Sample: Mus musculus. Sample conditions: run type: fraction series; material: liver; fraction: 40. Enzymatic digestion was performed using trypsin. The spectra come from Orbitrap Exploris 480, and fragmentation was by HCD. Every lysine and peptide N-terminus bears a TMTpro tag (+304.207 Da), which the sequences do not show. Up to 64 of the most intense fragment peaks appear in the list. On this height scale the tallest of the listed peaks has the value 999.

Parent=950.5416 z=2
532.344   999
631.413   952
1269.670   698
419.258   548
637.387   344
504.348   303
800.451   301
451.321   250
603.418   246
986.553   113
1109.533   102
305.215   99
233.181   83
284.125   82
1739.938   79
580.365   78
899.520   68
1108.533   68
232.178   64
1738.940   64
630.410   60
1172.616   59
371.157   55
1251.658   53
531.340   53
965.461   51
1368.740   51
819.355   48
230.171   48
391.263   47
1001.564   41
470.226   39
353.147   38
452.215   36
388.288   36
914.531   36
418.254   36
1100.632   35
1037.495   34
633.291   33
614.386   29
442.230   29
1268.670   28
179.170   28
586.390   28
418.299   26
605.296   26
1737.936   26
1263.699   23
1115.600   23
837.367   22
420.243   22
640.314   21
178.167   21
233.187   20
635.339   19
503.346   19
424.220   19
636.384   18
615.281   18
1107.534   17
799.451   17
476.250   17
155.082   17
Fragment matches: b_2 (532.344), b_3 (631.413), y_9 (1269.670), b_1 (419.258), y_3 (637.387), a_2 (504.348), y_4 (800.451), y_1 (451.321), a_3 (603.418), y_6 (986.553), intact tag (305.215), internal PGE (284.125), y_2 (580.365), y_5 (899.520), y_8 (1172.616), internal PGES (371.157), y_9-H2O (1251.658), y_10 (1368.740), a_1 (391.263), b_7 (1001.564), internal PGESV (470.226), b_6 (914.531), b_8 (1100.632), internal PGESVY (633.291), b_3-NH3 (614.386), b_9 (1263.699), y_7 (1115.600), y_9++ (635.339), internal PG (155.082)
Sequence: NLVPGESVYGEK [99%]
Elemental formula: C73[13C]14H140N16[15N]4O26
Calculated monoisotopic mass: 1899.0599 Da
Explained intensity: 81%
Bonds covered: 11 of 11
From protein: rRNA 2'-O-methyltransferase fibrillarin (Fbl, P35550)
Location: 116-127
Organism: Mus musculus
Residues the ladder does not order: none